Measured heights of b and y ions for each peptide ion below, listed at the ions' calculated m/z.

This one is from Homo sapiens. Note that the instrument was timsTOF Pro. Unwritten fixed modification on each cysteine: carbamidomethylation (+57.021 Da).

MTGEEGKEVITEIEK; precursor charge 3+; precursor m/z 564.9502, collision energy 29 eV
<peaks>
'730.878' '1.00' = y13(2+),
'781.401' '0.96' = y14(2+),
'619.330' '0.43' = y5,
'389.239' '0.39' = y3,
'573.324' '0.37' = y10(2+),
'367.163' '0.36' = b7(2+),
'637.846' '0.35' = y11(2+),
'733.319' '0.35' = b7,
'431.684' '0.34' = b8(2+),
'961.430' '0.32' = b9,
'1175.561' '0.28' = b11,
'709.348' '0.27' = b13(2+),
'732.414' '0.25' = y6,
'960.525' '0.21' = y8,
'862.361' '0.21' = b8,
'276.155' '0.20' = y2,
'702.367' '0.20' = y12(2+),
'518.282' '0.17' = y4,
'548.202' '0.14' = b5,
'831.482' '0.14' = y7,
'1274.684' '0.13' = y11,
'1074.514' '0.09' = b10,
'1145.641' '0.03' = y10
</peaks>

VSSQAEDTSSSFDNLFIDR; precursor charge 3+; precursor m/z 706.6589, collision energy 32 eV
<peaks>
'663.382' '1.00' = y5,
'550.298' '0.93' = y4,
'607.296' '0.90' = y10(2+),
'892.452' '0.77' = y7,
'290.146' '0.61' = y2,
'473.235' '0.57' = b5,
'403.230' '0.56' = y3,
'602.278' '0.53' = b6,
'1079.449' '0.43' = b11,
'818.353' '0.42' = b8,
'402.198' '0.34' = b4,
'992.417' '0.32' = b10,
'1126.553' '0.32' = y9,
'777.425' '0.31' = y6,
'905.385' '0.29' = b9,
'1213.585' '0.22' = y10,
'1039.521' '0.19' = y8,
'717.305' '0.14' = b7
</peaks>

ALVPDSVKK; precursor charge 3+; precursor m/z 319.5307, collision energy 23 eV
<peaks>
'337.198' '1.00' = y6(2+),
'275.208' '0.64' = y2,
'576.335' '0.61' = y5,
'374.276' '0.52' = y3,
'673.388' '0.37' = y6
</peaks>

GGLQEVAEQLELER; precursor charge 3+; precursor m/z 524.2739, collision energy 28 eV
<peaks>
'659.372' '1.00' = y5,
'417.246' '0.97' = y3,
'584.304' '0.72' = b6,
'546.288' '0.59' = y4,
'987.511' '0.58' = y8,
'485.235' '0.47' = b5,
'655.341' '0.44' = b7,
'787.431' '0.44' = y6,
'304.162' '0.42' = y2,
'916.473' '0.36' = y7,
'494.259' '0.35' = y8(2+),
'1086.579' '0.33' = y9,
'784.384' '0.25' = b8
</peaks>

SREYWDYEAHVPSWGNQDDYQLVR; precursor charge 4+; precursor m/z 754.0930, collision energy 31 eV
<peaks>
'837.353' '1.00' = b6,
'274.187' '0.98' = y2,
'718.815' '0.89' = b11(2+),
'669.281' '0.86' = b10(2+),
'387.271' '0.67' = y3,
'908.447' '0.60' = y7,
'419.180' '0.59' = b6(2+),
'518.757' '0.59' = y8(2+),
'810.857' '0.58' = b13(2+),
'678.393' '0.51' = y5,
'500.712' '0.50' = b7(2+),
'600.751' '0.50' = b9(2+),
'932.408' '0.47' = b15(2+),
'515.330' '0.46' = y4,
'989.429' '0.46' = b16(2+),
'339.700' '0.41' = y5(2+),
'722.326' '0.41' = b5,
'536.246' '0.40' = b4,
'793.420' '0.35' = y6,
'1129.458' '0.34' = b8,
'1000.416' '0.33' = b7,
'1337.555' '0.33' = b10,
'903.897' '0.33' = b14(2+),
'1207.570' '0.21' = y10,
'1036.506' '0.20' = y8,
'1200.496' '0.19' = b9
</peaks>

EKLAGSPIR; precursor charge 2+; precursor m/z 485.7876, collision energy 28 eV
<peaks>
'600.346' '1.00' = y6,
'713.430' '0.46' = y7,
'371.229' '0.22' = b3,
'529.309' '0.17' = y5,
'442.266' '0.16' = b4,
'258.145' '0.08' = b2
</peaks>

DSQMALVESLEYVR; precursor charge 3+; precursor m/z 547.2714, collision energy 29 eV
<peaks>
'533.202' '1.00' = b5,
'437.251' '0.67' = y3,
'566.293' '0.46' = y4,
'766.409' '0.38' = y6,
'994.520' '0.21' = y8
</peaks>